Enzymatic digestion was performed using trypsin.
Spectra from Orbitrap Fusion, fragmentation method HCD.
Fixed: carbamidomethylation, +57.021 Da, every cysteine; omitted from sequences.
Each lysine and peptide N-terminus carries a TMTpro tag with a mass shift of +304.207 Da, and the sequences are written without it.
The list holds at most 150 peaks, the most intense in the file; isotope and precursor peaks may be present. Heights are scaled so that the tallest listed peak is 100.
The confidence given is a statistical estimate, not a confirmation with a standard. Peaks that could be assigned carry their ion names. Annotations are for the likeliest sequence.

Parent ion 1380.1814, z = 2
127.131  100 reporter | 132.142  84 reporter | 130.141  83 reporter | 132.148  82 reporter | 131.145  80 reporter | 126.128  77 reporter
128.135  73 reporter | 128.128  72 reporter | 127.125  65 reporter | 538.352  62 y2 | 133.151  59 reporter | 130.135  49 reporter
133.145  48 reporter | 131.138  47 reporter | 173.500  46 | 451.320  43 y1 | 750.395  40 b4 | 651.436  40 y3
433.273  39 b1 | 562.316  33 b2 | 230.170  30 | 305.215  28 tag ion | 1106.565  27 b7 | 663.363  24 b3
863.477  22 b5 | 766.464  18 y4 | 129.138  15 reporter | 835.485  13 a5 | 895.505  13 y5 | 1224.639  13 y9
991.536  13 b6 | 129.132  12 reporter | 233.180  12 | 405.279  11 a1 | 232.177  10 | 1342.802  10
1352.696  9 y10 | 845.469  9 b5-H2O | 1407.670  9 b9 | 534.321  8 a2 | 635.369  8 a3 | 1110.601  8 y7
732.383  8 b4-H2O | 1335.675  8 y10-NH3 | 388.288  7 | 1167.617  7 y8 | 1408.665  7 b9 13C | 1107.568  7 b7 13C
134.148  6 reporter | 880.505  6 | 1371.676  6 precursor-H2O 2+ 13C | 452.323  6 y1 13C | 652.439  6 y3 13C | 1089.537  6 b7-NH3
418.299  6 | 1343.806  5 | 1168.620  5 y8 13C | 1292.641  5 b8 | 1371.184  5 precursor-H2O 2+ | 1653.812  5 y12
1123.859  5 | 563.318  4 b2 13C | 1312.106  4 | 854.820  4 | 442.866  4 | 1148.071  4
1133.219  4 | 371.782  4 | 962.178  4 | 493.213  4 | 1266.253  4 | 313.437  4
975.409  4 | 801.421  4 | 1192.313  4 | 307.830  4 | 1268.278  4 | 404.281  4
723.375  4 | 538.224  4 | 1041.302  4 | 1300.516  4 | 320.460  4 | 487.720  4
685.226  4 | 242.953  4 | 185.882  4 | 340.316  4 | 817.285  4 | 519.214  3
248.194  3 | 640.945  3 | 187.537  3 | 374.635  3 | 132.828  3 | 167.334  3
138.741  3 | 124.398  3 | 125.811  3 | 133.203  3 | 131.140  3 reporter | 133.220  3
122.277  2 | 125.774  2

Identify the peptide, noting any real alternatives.
QETSLQDWDQGGSQEDISK 0.99

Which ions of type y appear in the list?
y1, y2, y3, y4, y5, y7, y8, y9, y10 and y12.

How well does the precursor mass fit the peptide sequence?
The mass error is -2.2 ppm, as the calculated m/z is 1380.1844.

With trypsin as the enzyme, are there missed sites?
No site was missed.